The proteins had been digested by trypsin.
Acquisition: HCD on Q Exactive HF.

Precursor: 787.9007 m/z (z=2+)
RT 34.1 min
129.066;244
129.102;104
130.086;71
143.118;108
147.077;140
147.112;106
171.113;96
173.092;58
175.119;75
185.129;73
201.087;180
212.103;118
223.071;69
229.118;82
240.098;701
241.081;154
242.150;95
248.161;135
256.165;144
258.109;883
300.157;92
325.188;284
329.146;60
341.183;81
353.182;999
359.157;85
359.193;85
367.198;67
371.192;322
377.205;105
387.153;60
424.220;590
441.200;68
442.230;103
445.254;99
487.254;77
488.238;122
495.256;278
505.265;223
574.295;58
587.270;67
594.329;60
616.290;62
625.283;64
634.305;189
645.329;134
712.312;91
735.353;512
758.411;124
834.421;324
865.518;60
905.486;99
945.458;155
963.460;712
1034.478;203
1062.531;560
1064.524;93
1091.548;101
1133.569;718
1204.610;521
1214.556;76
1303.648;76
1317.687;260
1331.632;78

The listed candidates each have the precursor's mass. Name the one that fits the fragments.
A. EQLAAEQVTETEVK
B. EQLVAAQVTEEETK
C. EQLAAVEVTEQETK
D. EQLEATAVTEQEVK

C, i.e. EQLAAVEVTEQETK.

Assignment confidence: secure, 99%
Peak assignments: 129.102 y1-H2O, 130.086 y1-NH3, 143.118 AV-CO internal, 147.112 y1, 171.113 AV internal, 185.129 LA internal, 229.118 VE internal, 240.098 b2-H2O, 241.081 b2-NH3, 242.150 QL internal, 248.161 y2, 256.165 LAA internal, 258.109 b2, 300.157 AVE internal, 353.182 b3-H2O, 359.157 TEQ internal, 359.193 y3-H2O, 371.192 b3, 377.205 y3, 387.153 EQE internal, 424.220 b4-H2O, 442.230 b4, 487.254 y4-H2O, 488.238 y4-NH3, 495.256 b5-H2O, 505.265 y4, 594.329 b6-H2O, 616.290 y5-H2O, 634.305 y5, 735.353 y6, 834.421 y7, 945.458 y8-H2O, 963.460 y8, 1062.531 y9, 1133.569 y10, 1204.610 y11, 1317.687 y12